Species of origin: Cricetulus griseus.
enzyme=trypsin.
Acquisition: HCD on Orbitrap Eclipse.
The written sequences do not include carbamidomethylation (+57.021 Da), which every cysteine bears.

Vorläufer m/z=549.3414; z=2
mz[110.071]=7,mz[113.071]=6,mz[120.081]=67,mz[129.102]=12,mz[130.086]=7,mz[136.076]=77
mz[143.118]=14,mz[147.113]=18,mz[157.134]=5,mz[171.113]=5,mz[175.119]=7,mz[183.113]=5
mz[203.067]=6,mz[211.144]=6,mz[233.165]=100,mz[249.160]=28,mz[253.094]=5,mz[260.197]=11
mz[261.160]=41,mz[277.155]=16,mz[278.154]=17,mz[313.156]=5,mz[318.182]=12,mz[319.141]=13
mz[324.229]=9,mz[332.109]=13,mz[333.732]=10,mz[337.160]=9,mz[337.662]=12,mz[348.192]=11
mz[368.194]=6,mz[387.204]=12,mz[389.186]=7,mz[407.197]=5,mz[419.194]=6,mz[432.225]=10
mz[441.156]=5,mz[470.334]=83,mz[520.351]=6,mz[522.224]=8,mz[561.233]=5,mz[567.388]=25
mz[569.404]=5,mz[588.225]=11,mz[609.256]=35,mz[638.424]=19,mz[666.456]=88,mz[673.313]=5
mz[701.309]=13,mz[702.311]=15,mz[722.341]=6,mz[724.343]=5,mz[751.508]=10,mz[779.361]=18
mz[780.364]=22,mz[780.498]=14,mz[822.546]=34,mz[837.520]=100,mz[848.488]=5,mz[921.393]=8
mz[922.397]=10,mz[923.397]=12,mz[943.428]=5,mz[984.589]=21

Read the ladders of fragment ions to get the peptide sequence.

The precursor appears at m/z 549.3414 with charge 2+; its neutral mass is 1096.668 Da.

We read the y series from the C-terminus, starting from water plus a proton (19.018):
y1 147.113: +128.095 = K
y2 260.197: +113.084 = L/I
y4 470.334: +210.137 = a gap that fits L/I + P (order open)
y5 569.404: +99.070 = V
y6 666.456: +97.052 = P
y7 780.498: +114.042 = N
y8 837.520: +57.022 = G
y9 984.589: +147.069 = F
From the last y ion to the whole peptide (MH+): 113.09 = L/I

The b ions, taken from the N-terminus, build up from a proton (1.007):
b2 261.160: +260.153 = a gap that fits F + L/I (order open)
b3 318.182: +57.022 = G
b4 432.225: +114.043 = N

So far the sequence reads LFGNPV[210.137 Da]LK, with masses in place of the unread parts. Leu and Ile weigh the same, so both are written L.

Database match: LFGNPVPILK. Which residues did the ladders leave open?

The gap of 210.137 is PI, calculated 210.137.
The whole peptide comes to 1096.664 Da, against 1096.668 measured.

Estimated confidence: very strong, 99%
Peak labels:
  120.081 immonium F
  129.102 y1-H2O
  130.086 y1-NH3
  147.113 y1
  211.144 internal PI
  233.165 a2
  260.197 y2
  261.160 b2
  318.182 b3
  319.141 internal FGN
  324.229 internal PIL
  333.732 y6++
  368.194 internal GNPV
  432.225 b4
  470.334 y4
  520.351 internal PVPIL
  569.404 y5
  666.456 y6
  780.498 y7
  837.520 y8
  984.589 y9
Further peaks fit a co-eluting peptide: GMDHFLYGLSDEMK, charge 3, m/z 548.25; its peaks: y2 278.154, y3 407.197, b4 441.156, y4 522.224, b5 588.225, y5 609.256, b6 701.309, y6 722.341, y7 779.361, b8 921.393